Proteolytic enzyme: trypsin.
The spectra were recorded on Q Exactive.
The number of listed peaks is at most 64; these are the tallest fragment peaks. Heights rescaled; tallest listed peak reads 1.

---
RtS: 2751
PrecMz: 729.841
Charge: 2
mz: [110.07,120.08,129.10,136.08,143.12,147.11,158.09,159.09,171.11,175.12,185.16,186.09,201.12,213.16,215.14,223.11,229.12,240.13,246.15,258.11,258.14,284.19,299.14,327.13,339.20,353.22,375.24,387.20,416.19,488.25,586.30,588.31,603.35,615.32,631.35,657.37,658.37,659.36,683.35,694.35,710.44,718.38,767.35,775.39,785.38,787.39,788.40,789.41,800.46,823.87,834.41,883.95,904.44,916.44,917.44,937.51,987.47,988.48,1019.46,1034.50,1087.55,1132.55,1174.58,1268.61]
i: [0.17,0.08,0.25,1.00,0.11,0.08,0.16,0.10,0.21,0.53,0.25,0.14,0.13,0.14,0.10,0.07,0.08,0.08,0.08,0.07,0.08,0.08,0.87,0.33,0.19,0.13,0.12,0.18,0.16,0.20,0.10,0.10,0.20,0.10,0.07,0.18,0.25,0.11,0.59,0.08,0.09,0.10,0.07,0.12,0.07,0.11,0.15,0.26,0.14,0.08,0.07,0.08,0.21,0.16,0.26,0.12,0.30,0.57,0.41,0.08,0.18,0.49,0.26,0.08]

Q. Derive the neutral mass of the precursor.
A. (m/z − 1.00728) × 2 = 1457.667 Da.

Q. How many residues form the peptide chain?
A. 12 residues long.

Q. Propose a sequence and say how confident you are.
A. {"YYLDDADIDTVR": "99%"}

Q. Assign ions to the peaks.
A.
- 175.12: y1
- 375.24: y3
- 603.35: y5
- 718.38: y6
- 789.41: y7
- 904.44: y8
- 1019.46: y9
- 1132.55: y10
- 327.13: b2
- 158.09: y1-NH3
- 299.14: a2
- 136.08: immonium Y
Probably co-isolated: LGLSVAEEAVTPDR, charge 2, m/z 728.89; its peaks: b2 171.11, y3 387.20, y4 488.25, y7 787.39, y8 916.44, y9 987.47